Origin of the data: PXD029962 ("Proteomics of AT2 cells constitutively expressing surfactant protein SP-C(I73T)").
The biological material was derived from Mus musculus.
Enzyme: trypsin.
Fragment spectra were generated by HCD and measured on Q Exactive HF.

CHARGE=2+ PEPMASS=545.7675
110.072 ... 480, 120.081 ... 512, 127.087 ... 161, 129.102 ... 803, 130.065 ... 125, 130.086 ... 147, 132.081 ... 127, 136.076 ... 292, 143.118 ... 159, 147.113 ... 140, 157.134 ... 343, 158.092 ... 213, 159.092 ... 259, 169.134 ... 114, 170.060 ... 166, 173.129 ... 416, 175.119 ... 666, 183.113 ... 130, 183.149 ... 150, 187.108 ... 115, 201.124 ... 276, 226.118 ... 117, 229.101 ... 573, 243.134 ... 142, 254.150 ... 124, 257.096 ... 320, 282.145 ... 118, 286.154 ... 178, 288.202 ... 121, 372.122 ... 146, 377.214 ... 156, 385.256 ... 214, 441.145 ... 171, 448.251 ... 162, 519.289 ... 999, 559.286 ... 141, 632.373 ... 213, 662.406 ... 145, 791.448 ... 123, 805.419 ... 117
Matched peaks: 175.119 is y1, 377.214 is y3, 448.251 is y4, 519.289 is y5, 632.373 is y6, 257.096 is b2, 372.122 is b3, 158.092 is y1-NH3, 441.145 is b4-H2O, 229.101 is a2
First choice: C[+39.9949]LDSIAATTR [75%]